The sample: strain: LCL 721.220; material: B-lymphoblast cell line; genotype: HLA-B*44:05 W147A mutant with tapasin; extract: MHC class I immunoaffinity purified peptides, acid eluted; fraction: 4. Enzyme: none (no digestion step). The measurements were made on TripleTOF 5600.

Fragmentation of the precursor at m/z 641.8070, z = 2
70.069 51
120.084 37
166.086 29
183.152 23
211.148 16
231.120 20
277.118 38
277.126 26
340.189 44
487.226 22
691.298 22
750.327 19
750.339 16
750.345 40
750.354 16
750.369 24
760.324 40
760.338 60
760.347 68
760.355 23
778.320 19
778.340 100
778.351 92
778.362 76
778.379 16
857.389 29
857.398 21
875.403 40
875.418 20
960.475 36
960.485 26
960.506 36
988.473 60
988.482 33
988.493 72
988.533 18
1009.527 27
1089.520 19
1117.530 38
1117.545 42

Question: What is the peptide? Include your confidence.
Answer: RENSFGSPLEF
Chance of being right: 0.99

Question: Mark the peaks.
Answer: y1 166.086; y2-H2O 277.118; int PLE 340.189; b4 487.226; a7 750.354; b7-H2O 760.338; b7 778.351; y7-H2O 778.379; b8-H2O 857.389; b8 875.403; a9 960.485; b9 988.482; a10 1089.520; b10 1117.530